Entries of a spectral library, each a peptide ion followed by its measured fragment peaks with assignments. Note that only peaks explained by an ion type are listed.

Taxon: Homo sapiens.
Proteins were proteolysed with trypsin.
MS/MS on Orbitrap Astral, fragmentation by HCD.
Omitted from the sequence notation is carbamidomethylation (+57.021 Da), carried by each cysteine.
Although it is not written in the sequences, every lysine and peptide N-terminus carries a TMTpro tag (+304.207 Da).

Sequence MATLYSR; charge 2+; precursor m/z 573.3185
112.087  19 Imm-R-NH3; 136.075  67 Imm-Y; 158.092  55 y1-NH3+; 175.118  100 y1+; 245.124  38 y2-NH3+; 262.153  22 y2+; 268.165  20 int. ATL-H2O; 286.176  19 int. ATL
305.213  19 cleaved tag; 408.185  44 y3-NH3+; 425.214  16 y3+; 436.255  27 b1+; 507.292  44 b2+; 564.311  23 precursor-H2O++; 590.331  17 b3-H2O+; 608.338  71 b3+
693.424  11 a4+; 703.419  13 b4-H2O+; 710.379  27 y6+; 721.423  58 b4+
Confidence: 0.99